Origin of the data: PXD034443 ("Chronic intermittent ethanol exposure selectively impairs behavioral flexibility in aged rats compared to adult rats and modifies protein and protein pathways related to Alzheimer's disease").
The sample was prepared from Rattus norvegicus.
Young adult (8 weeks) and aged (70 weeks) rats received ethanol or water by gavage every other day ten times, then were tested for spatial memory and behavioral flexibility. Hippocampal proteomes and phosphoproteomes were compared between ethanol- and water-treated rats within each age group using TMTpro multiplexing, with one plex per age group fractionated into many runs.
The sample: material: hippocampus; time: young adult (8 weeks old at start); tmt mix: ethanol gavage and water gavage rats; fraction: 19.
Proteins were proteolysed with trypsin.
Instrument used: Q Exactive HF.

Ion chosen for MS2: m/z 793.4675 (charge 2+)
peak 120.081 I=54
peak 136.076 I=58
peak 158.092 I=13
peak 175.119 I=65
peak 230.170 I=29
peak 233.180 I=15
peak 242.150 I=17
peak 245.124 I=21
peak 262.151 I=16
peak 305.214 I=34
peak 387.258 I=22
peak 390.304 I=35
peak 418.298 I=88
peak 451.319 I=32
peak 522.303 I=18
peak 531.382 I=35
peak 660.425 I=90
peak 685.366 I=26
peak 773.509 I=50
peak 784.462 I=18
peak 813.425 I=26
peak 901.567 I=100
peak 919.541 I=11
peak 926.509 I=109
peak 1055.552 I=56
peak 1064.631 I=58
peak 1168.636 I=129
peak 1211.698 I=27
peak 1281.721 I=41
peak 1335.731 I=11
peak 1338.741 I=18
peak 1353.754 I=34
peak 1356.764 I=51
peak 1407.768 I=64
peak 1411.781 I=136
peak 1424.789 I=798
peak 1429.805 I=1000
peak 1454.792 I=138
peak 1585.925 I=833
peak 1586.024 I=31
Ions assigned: {"Imm-F": 120.081, "Imm-Y": 136.076, "y1-NH3": 158.092, "y1": 175.119, "y2-NH3": 245.124, "y2": 262.151, "tag ion": 305.214, "a1": 390.304, "b1": 418.298, "y4": 522.303, "b2": 531.382, "b3": 660.425, "y5": 685.366, "b4": 773.509, "prec-H2O^2": 784.462, "y6": 813.425, "b5": 901.567, "y7": 926.509, "y8": 1055.552, "b6": 1064.631, "y9": 1168.636, "b7": 1211.698, "prec": 1585.925}
Best match: (+304.21)-LLELQYFISR
Match confidence: 0.99
Mods: a TMTpro tag on the N-terminus | Explained intensity: 44% | Bonds covered: 9 of 9 | Protein's organism: Rattus norvegicus | Precursor neutral mass: 1584.920 Da | Stretches of unproven order: none